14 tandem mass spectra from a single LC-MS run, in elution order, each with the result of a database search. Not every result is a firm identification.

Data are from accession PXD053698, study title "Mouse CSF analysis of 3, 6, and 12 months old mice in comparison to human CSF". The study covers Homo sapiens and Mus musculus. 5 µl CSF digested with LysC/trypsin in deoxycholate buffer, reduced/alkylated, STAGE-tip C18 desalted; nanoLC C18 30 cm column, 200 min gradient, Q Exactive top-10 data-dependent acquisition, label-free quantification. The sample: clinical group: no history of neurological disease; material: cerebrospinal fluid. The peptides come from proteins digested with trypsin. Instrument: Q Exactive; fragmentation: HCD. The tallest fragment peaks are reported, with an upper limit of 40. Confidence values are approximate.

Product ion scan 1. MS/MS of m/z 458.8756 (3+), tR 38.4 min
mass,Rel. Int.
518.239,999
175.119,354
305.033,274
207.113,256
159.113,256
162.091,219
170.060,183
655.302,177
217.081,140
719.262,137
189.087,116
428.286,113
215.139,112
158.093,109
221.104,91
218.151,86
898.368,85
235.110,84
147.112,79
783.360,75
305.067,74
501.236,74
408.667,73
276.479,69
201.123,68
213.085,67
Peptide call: FSELDQHPMDR
ID confidence: 99%
Other contenders: none
Mods: none
Intensity explained: 55%
Measured neutral mass: 1373.605 Da
Peptide ends: one end was not made by the enzyme
Ions assigned: [(158.093, "y1-NH3"), (175.119, "y1"), (189.087, "internal-SE-CO"), (207.113, "a2"), (217.081, "internal-SE"), (235.110, "b2"), (518.239, "y4"), (655.302, "y5"), (783.360, "y6"), (898.368, "y7")]

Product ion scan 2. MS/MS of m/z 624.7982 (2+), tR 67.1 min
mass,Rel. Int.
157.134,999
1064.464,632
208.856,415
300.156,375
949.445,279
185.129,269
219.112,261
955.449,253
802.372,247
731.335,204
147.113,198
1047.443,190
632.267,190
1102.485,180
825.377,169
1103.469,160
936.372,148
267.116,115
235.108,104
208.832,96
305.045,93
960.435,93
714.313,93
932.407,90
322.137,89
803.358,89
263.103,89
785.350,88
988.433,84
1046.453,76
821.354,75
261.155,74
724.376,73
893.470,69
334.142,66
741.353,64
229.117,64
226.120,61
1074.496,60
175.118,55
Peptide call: ALDFAVGEYNK + a sodium ion in place of a proton (+21.982 Da) (site open)
ID confidence: 90%
Other contenders: none
Measured neutral mass: 1247.582 Da
Ions assigned: [(147.113, "y1"), (157.134, "a2"), (185.129, "b2"), (219.112, "internal-FA"), (229.117, "internal-LD"), (235.108, "internal-DF-CO"), (261.155, "y2"), (263.103, "internal-DF"), (300.156, "b3"), (334.142, "internal-DFA"), (632.267, "y5"), (714.313, "y6-NH3"), (731.335, "y6"), (785.350, "y7-NH3"), (802.372, "y7"), (825.377, "b8"), (932.407, "y8-NH3"), (949.445, "y8"), (988.433, "b9"), (1046.453, "y9-H2O"), (1047.443, "y9-NH3"), (1064.464, "y9"), (1074.496, "a10"), (1102.485, "b10")]

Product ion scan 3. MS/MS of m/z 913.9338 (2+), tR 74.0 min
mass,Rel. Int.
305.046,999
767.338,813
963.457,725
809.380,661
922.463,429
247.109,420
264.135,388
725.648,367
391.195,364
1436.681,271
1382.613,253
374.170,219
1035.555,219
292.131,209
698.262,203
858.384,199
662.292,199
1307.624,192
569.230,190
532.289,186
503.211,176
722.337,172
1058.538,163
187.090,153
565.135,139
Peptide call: QYVEGSSIPVPTHYYS
ID confidence: 90%
Other contenders: none
Mods: none
Intensity explained: 49%
Measured neutral mass: 1825.853 Da
Peptide ends: one end was not made by the enzyme
Ions assigned: [(264.135, "a2"), (292.131, "b2"), (374.170, "b3-NH3"), (391.195, "b3"), (503.211, "b4-NH3"), (532.289, "internal-PVPTH"), (569.230, "y4"), (662.292, "internal-PTHYY"), (767.338, "y6"), (963.457, "y8"), (1058.538, "y9-H2O"), (1307.624, "y12"), (1436.681, "y13")]

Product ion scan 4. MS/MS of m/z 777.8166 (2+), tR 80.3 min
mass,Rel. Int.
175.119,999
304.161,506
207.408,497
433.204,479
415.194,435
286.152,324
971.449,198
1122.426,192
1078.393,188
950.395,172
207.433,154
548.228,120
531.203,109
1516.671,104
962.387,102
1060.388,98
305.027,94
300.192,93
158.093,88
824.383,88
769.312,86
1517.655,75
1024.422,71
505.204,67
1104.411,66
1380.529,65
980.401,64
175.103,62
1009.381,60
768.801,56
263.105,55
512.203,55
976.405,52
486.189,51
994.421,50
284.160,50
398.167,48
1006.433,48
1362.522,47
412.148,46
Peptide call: TSLEDFYLDEER with a calcium ion in place of two protons (+37.947 Da) (unlocalised)
ID confidence: 90%
Other contenders: none
Measured neutral mass: 1553.619 Da
Ions assigned: [(158.093, "y1-NH3"), (175.119, "y1"), (263.105, "internal-DF"), (284.160, "b3-H2O"), (286.152, "y2-H2O"), (304.161, "y2"), (415.194, "y3-H2O"), (433.204, "y3"), (531.203, "y4-NH3"), (548.228, "y4"), (768.801, "precursor-H2O^2"), (769.312, "precursor-NH3^2"), (824.383, "y6"), (971.449, "y7"), (1104.411, "b9-H2O"), (1122.426, "b9"), (1362.522, "b11-H2O"), (1380.529, "b11")]

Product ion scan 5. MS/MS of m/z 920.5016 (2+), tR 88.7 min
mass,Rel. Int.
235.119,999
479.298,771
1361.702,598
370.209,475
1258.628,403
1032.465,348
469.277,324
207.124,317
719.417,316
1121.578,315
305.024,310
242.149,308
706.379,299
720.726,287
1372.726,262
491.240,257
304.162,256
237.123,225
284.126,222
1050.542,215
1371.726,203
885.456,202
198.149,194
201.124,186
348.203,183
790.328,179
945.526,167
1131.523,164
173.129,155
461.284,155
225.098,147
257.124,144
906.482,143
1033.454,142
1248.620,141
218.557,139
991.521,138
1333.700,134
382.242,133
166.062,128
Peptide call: LQQVLHAGSGPC[Carbamidomethyl]LPHLL
ID confidence: 99%
Other contenders: none
Mods: carbamidomethylation on C12
Intensity explained: 62%
Measured neutral mass: 1838.989 Da
Peptide ends: one end was not made by the enzyme
Ions assigned: [(207.124, "internal-PH-CO"), (235.119, "internal-PH"), (242.149, "b2"), (257.124, "internal-QQ"), (348.203, "internal-LPH"), (370.209, "b3"), (382.242, "y3"), (461.284, "y4-H2O"), (469.277, "b4"), (479.298, "y4"), (719.417, "b6"), (906.482, "y8"), (991.521, "b10"), (1050.542, "y10"), (1121.578, "y11"), (1248.620, "b12"), (1258.628, "y12"), (1333.700, "a13"), (1361.702, "b13"), (1371.726, "y13"), (1372.726, "y13 iso1")]

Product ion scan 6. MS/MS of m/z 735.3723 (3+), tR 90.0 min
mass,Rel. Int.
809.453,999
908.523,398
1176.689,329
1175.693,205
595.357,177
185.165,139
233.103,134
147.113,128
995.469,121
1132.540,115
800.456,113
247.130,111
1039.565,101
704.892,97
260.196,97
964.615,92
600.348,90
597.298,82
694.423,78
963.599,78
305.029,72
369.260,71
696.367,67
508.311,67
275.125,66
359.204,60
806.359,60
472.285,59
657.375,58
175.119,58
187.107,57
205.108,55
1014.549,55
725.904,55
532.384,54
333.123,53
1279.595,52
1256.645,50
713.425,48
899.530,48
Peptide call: DAPDH[Carbamidomethyl]QELNLDVSLQLPSR
ID confidence: 15%
Other contenders: DAPDHQE[Carbamidomethyl]LNLDVSLQLPSR, probability 10%; DAPD[Carbamidomethyl]HQELNLDVSLQLPSR, probability 5%
Measured neutral mass: 2203.095 Da
Ions assigned under the best match: [(175.119, "y1"), (359.204, "y3"), (472.285, "y4"), (600.348, "y5"), (713.425, "y6"), (800.456, "y7"), (899.530, "y8"), (1014.549, "y9")]

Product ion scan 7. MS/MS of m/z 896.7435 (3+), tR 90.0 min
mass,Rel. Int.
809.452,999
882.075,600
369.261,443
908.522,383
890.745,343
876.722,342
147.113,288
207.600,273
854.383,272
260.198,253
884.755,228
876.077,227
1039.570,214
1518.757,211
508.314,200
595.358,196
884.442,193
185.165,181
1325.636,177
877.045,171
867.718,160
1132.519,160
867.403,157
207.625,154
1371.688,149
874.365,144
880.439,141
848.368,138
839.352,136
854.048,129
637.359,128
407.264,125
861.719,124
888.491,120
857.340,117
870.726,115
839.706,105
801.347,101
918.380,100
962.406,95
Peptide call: LVRPEVDVMC[Carbamidomethyl]TAFHDNEETFLK plus a calcium ion in place of two protons (+37.947 Da), site not determined
ID confidence: 90%
Other contenders: none
Measured neutral mass: 2687.209 Da
Ions assigned: [(147.113, "y1"), (185.165, "a2"), (260.198, "y2"), (369.261, "b3"), (407.264, "y3"), (508.314, "y4"), (595.358, "b5"), (637.359, "y5"), (809.452, "b7"), (880.439, "y7"), (890.745, "precursor-H2O^3"), (908.522, "b8"), (1039.570, "b9"), (1371.688, "b12"), (1518.757, "b13")]

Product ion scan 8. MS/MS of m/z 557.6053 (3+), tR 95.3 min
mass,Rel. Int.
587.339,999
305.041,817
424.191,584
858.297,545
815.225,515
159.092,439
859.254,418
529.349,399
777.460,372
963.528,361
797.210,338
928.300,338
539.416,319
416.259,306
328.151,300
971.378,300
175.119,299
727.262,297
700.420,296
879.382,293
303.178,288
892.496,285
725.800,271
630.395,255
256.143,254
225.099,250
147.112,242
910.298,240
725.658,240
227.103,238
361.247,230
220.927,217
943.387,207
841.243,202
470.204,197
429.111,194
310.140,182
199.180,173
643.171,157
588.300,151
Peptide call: M[Oxidation]EEVEAMLLPETLK plus a sodium ion in place of a proton (+21.982 Da), site not determined
ID confidence: 25%
Other contenders: MEEVEAM[Oxidation]LLPETLK and a sodium ion in place of a proton (+21.982 Da), position not fixed by the fragments, probability 10%
Measured neutral mass: 1669.794 Da
Ions assigned under the best match: [(147.112, "y1"), (310.140, "internal-PET-H2O"), (328.151, "internal-PET"), (361.247, "y3"), (587.339, "y5"), (700.420, "y6"), (727.262, "b6"), (858.297, "b7"), (943.387, "a8"), (971.378, "b8")]

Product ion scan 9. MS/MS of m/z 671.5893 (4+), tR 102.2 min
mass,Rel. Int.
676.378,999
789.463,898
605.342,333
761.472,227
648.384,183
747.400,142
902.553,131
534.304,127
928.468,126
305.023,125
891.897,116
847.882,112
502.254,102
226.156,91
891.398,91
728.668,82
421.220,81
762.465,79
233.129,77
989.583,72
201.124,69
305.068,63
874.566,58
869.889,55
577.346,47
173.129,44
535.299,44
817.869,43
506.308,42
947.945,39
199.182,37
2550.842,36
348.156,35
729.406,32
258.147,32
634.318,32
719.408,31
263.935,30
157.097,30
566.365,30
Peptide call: RYTIAALLSPYSYSTTAVVTNPKE with a calcium ion in place of two protons (+37.947 Da); the site is not settled
ID confidence: 40%
Other contenders: none
Measured neutral mass: 2682.328 Da
Ions assigned: [(173.129, "internal-LS-CO"), (201.124, "internal-LS"), (226.156, "internal-PK"), (348.156, "internal-SPY"), (421.220, "b3"), (506.308, "a4"), (534.304, "b4"), (577.346, "a5"), (605.342, "b5"), (648.384, "a6"), (676.378, "b6"), (761.472, "a7"), (789.463, "b7"), (847.882, "y15^2"), (891.398, "y16^2"), (891.897, "y16^2 iso1"), (902.553, "b8"), (947.945, "y17^2"), (989.583, "b9")]

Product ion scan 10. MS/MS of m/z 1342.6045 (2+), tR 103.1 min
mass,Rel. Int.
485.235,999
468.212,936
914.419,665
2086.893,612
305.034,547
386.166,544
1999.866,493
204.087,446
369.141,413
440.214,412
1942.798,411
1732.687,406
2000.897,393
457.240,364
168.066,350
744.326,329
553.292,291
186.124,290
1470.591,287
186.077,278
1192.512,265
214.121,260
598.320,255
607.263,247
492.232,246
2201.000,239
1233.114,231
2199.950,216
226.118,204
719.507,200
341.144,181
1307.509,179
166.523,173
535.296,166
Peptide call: N[Deamidated]GVNVISGPIFDYDYDGLHDTEDK
ID confidence: 75%
Other contenders: NGVN[Deamidated]VISGPIFDYDYDGLHDTEDK, probability 15%
Measured neutral mass: 2683.194 Da
Ions assigned under the best match: [(186.124, "internal-VN-CO"), (214.121, "internal-VN"), (369.141, "b4-NH3"), (386.166, "b4"), (457.240, "a5"), (468.212, "b5-NH3"), (485.235, "b5"), (492.232, "y4"), (598.320, "b6"), (607.263, "y5"), (744.326, "y6"), (914.419, "y8"), (1192.512, "y10"), (1470.591, "y12"), (1732.687, "y14"), (1942.798, "y16"), (1999.866, "y17"), (2086.893, "y18"), (2199.950, "y19")]

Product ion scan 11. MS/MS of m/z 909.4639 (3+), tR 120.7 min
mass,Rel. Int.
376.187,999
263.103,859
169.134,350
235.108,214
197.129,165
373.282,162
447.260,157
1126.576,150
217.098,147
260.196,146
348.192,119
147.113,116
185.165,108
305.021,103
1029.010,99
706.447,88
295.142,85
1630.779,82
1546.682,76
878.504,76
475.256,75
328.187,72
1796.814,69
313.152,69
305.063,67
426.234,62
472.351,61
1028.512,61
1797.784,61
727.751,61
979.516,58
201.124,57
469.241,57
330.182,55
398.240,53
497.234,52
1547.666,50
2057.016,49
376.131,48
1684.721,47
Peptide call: FDLVPVPTNLYGDFFTGDAYVILK + a sodium ion in place of a proton (+21.982 Da) (site open)
ID confidence: 40%
Other contenders: none
Measured neutral mass: 2725.370 Da
Ions assigned: [(147.113, "y1"), (169.134, "internal-VP-CO"), (197.129, "internal-VP"), (235.108, "a2"), (260.196, "y2"), (263.103, "b2"), (295.142, "internal-PTN-H2O"), (313.152, "internal-PTN"), (328.187, "internal-DLV"), (348.192, "a3"), (373.282, "y3"), (376.187, "b3"), (426.234, "internal-PTNL"), (447.260, "a4"), (472.351, "y4"), (475.256, "b4"), (706.447, "y6"), (878.504, "y8"), (1028.512, "y18^2"), (1029.010, "y18^2 iso1"), (1126.576, "y20^2"), (1630.779, "y14")]

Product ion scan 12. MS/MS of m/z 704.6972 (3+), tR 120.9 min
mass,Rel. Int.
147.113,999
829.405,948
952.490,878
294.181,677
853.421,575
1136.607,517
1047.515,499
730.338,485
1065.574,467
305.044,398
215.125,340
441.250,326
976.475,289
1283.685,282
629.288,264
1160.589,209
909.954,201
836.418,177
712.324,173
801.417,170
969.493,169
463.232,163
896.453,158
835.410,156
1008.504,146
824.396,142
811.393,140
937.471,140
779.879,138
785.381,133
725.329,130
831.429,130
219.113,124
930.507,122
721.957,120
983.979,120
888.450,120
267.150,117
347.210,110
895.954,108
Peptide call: no reliable match
Measured neutral mass: 2111.070 Da

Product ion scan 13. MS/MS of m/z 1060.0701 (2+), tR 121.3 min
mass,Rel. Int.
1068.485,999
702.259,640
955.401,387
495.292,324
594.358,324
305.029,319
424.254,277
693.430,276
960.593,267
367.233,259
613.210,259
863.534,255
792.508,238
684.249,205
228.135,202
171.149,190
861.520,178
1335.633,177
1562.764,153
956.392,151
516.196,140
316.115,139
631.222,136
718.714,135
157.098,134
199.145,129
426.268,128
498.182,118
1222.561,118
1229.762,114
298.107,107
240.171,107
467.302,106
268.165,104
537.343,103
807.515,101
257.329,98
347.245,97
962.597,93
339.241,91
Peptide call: EGEEADAPGVIPGIVGAVVVAVA
ID confidence: 90%
Other contenders: none
Mods: none
Intensity explained: 62%
Measured neutral mass: 2118.126 Da
Peptide ends: one end was not made by the enzyme
Ions assigned: [(157.098, "internal-GV"), (171.149, "internal-VV-CO"), (199.145, "internal-VV"), (228.135, "internal-VGA"), (268.165, "internal-IPG"), (298.107, "b3-H2O"), (316.115, "b3"), (367.233, "internal-PGVI"), (424.254, "internal-PGIVG"), (495.292, "internal-PGIVGA"), (498.182, "b5-H2O"), (516.196, "b5"), (613.210, "b6-H2O"), (631.222, "b6"), (684.249, "b7-H2O"), (702.259, "b7"), (955.401, "b10"), (1068.485, "b11"), (1222.561, "b13"), (1335.633, "b14"), (1562.764, "b17")]

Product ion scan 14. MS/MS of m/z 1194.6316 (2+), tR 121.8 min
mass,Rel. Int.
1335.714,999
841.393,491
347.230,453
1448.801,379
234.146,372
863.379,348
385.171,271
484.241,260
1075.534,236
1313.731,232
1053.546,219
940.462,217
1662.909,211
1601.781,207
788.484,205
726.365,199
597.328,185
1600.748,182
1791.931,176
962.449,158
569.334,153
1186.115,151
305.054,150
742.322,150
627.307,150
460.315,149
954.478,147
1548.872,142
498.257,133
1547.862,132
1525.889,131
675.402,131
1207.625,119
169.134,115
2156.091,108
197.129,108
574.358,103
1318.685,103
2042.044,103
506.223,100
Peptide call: VPTADLEDVLPLAEDITNILSK + a sodium ion in place of a proton (+21.982 Da) (site open)
ID confidence: 90%
Other contenders: none
Measured neutral mass: 2387.249 Da
Ions assigned: [(169.134, "a2"), (197.129, "b2"), (234.146, "y2"), (347.230, "y3"), (385.171, "internal-PTAD"), (460.315, "y4"), (484.241, "b5"), (498.257, "internal-PTADL"), (569.334, "a6"), (574.358, "y5"), (597.328, "b6"), (675.402, "y6"), (726.365, "b7"), (788.484, "y7"), (841.393, "b8"), (940.462, "b9"), (1053.546, "b10"), (1186.115, "precursor-NH3^2"), (1318.685, "y12-NH3"), (1335.714, "y12"), (1448.801, "y13"), (1547.862, "y14"), (1548.872, "y14 iso1"), (1600.748, "b15"), (1662.909, "y15"), (1791.931, "y16"), (2042.044, "b19")]